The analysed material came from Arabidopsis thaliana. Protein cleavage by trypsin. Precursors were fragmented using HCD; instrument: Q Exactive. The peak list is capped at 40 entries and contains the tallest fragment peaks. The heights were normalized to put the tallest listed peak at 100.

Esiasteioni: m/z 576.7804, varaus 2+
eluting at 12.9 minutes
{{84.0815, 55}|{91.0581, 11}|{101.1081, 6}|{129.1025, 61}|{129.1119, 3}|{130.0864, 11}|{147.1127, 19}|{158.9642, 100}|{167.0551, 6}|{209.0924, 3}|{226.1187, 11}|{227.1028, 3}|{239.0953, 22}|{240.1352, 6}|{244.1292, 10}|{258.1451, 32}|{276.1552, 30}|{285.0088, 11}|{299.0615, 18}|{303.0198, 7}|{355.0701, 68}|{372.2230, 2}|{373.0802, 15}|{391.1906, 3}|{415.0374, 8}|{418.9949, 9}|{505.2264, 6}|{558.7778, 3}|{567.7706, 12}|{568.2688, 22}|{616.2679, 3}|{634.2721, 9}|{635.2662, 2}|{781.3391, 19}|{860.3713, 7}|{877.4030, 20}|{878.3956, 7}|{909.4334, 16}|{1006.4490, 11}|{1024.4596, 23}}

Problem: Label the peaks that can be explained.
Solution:
m/z 84.08: Imm-K-NH3
m/z 101.11: a1
m/z 129.10: y1-H2O
m/z 130.09: y1-NH3
m/z 147.11: y1
m/z 226.12: b2-H2O
m/z 227.10: b2-NH3
m/z 244.13: b2
m/z 258.15: y2-H2O
m/z 276.16: y2
m/z 372.22: b3
m/z 505.23: y4
m/z 567.77: precursor-H2O^2
m/z 568.27: precursor-NH3^2
m/z 634.27: y5
m/z 781.34: y6
m/z 860.37: b7-NH3
m/z 877.40: b7
m/z 909.43: y7
m/z 1006.45: b8
m/z 1024.46: y8

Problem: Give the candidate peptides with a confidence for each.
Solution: {"KDKFENDEK": 0.99}

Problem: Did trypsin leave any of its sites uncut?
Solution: The count is 2, after K1 and K3.